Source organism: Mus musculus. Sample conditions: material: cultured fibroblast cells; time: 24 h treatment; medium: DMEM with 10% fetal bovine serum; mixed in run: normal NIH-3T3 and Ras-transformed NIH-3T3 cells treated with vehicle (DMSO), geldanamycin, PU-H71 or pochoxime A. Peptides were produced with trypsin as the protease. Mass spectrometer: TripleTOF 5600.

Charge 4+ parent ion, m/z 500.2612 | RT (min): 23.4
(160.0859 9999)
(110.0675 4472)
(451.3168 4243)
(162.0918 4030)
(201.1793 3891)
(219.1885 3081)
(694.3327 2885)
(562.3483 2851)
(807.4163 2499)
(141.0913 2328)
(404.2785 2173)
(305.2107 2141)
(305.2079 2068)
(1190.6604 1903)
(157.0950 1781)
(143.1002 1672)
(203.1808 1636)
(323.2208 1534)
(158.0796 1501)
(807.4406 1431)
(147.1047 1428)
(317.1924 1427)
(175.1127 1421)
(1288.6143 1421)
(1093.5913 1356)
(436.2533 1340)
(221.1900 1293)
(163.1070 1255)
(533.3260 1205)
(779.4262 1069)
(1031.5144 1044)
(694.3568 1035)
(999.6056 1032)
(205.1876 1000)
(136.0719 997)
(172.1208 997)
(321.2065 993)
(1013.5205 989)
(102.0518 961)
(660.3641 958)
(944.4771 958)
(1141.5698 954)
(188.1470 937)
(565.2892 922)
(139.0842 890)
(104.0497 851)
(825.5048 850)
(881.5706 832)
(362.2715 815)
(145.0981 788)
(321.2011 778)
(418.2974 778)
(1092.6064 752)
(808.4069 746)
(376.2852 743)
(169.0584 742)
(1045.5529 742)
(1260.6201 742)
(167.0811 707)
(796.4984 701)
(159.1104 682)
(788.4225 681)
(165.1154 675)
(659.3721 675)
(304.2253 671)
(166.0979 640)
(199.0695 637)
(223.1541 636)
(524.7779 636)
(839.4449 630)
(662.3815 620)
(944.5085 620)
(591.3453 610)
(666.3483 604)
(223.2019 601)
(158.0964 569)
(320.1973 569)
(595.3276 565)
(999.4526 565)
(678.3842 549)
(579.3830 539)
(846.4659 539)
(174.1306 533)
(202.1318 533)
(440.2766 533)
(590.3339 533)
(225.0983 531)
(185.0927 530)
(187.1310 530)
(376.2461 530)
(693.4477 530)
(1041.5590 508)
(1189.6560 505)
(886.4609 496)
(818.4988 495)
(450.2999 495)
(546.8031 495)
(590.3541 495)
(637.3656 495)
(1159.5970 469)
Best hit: [iTRAQ8plex]-MEELHSQEMQK[iTRAQ8plex], 99%
Elemental formula: C70[13C]14H140N22[15N]2O27S2
Theoretical neutral mass: 1997.0172 Da
Precursor mass error: -0.7 ppm
Matched intensity: 21%
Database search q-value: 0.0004
Protein's organism: Mus musculus
Fragment matches: 451.3168 -> y1, 579.3830 -> y2, 839.4449 -> y4, 436.2533 -> b1, 565.2892 -> b2, 694.3327 -> b3, 807.4163 -> b4, 944.4771 -> b5, 1031.5144 -> b6, 1288.6143 -> b8, 562.3483 -> y2-NH3, 1013.5205 -> b6-H2O, 1141.5698 -> b7-H2O, 666.3483 -> a3, 779.4262 -> a4, 1260.6201 -> a8, 305.2107 -> tag ion